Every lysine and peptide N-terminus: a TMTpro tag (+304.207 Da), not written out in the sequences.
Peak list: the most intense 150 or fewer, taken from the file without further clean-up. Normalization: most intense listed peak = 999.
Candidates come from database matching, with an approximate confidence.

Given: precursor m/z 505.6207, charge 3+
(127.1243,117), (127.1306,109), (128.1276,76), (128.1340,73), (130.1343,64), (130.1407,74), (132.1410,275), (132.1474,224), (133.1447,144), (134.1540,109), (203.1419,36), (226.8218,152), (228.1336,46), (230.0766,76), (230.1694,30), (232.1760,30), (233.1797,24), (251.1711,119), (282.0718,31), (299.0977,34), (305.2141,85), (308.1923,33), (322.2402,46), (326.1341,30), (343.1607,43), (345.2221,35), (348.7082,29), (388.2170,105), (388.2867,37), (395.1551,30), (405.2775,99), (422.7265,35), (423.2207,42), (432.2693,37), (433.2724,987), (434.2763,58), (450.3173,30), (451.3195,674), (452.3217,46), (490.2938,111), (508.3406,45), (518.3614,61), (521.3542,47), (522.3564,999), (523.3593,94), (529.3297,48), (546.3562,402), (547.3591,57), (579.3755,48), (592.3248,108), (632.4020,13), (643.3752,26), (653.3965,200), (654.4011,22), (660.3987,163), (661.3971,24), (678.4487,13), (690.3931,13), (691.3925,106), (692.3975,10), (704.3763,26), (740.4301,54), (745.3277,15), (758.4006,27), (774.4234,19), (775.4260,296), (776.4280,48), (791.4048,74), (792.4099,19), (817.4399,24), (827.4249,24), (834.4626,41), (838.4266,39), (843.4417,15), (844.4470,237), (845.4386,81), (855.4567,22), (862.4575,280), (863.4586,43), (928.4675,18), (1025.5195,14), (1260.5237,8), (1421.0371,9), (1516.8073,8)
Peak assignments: y1 +K = 451.3195; y2 +A = 522.3564; y3 +M = 653.3965; y4 +S = 740.4301; y5 +D = 855.4567; b1 +Q = 433.2724; b2 +I = 546.3562; b3 +N = 660.3987; b4 +D = 775.4260; b5 +S = 862.4575; y5-NH3 = 838.4266; b2-NH3 = 529.3297; b3-NH3 = 643.3752; b4-NH3 = 758.4006; b5-H2O = 844.4470; b5-NH3 = 845.4386; a1 = 405.2775; a2 = 518.3614; a3 = 632.4020; a5 = 834.4626; int(IN) = 228.1336; int(ND) = 230.0766; int(IND) = 343.1607; cleaved tag = 305.2141; reporter = 127.1243; reporter = 127.1306; reporter = 128.1276; reporter = 128.1340; reporter = 130.1343; reporter = 130.1407; reporter = 132.1410; reporter = 132.1474; reporter = 133.1447; reporter = 134.1540; b1 isotope = 434.2763; y1 isotope = 452.3217; y2 isotope = 523.3593; b2 isotope = 547.3591; y3 isotope = 654.4011; b3 isotope = 661.3971; b4 isotope = 776.4280; b5 isotope = 863.4586
Candidate: QINDSMAK - 99%
Mods: only the fixed ones
Elemental formula: C52[13C]14H113N13[15N]4O20S
Monoisotopic mass: 1513.8420 Da
Mass error: -1.1 ppm
Intensity explained: 79%
Backbone bonds with an ion: 7 of 7
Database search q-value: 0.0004
Probably mixed in: ANPHSMIDAVR/3 at m/z 505.61, with y3 = 345.2221; b2 = 490.2938; y6 = 704.3763; y7 = 791.4048; y8 = 928.4675; y9 = 1025.5195

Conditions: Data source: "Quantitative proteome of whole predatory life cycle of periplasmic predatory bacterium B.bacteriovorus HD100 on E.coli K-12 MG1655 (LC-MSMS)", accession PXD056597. The material is from Bdellovibrio bacteriovorus HD100. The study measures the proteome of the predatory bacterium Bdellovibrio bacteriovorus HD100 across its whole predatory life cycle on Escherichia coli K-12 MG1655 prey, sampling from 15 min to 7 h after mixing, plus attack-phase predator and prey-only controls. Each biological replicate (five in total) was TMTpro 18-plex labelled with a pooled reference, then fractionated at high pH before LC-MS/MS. Sample details: strain: HD100 and K-12 MG1655; material: cell pellet; genotype: wild type; medium: Ca/HEPES buffer. Protease used: trypsin. For these measurements the instrument was Orbitrap Fusion Lumos.